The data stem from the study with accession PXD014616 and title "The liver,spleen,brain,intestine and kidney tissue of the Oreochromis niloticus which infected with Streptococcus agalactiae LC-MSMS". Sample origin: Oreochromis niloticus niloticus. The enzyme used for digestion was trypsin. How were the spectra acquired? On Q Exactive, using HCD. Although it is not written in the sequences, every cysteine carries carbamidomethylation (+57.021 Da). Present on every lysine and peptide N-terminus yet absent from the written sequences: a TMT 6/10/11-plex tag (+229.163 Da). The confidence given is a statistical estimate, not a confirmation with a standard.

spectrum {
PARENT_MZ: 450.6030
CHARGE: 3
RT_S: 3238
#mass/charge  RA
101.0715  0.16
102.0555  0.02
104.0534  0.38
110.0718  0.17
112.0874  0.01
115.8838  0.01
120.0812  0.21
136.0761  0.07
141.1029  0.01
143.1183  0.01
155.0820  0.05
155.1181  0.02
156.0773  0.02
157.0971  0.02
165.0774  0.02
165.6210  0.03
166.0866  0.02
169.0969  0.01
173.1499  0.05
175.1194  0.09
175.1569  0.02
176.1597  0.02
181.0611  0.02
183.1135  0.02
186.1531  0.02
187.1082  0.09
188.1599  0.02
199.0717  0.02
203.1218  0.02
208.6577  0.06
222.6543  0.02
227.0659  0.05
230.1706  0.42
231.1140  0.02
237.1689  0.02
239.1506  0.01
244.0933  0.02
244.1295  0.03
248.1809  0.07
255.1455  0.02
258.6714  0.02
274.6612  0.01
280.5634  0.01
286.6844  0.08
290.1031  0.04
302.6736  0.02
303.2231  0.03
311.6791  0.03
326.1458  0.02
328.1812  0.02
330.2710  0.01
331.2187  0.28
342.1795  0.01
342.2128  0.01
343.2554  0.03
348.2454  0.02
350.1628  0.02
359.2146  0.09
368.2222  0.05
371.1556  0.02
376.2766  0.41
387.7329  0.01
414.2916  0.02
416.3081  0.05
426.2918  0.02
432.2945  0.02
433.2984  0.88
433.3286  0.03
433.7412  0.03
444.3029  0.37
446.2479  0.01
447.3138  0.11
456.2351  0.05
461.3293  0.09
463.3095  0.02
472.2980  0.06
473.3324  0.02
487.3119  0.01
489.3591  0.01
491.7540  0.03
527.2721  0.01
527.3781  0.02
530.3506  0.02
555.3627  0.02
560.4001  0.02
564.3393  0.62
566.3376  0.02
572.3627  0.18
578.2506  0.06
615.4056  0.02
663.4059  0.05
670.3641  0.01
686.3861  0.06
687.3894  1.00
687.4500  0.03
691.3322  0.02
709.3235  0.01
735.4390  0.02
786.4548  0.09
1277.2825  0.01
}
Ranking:
- TIQDVMGK, 99%
PTMs: only the fixed ones
Chemical formula: C53[13C]8H106N12[15N]2O17S
Calculated monoisotopic mass: 1348.7790 Da
Precursor error: +6.0 ppm
Explained intensity: 64%
Bonds covered: 7 of 7
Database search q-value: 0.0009
Marked peaks:
101.07 Q immonium
104.05 M immonium
230.17 cleaved tag
244.09 internal QD
303.22 a1
331.22 b1
376.28 y1
416.31 a2
426.29 b2-H2O
433.30 y2
444.30 b2
564.34 y3
572.36 b3
663.41 y4
670.36 b4-NH3
687.39 b4
786.45 b5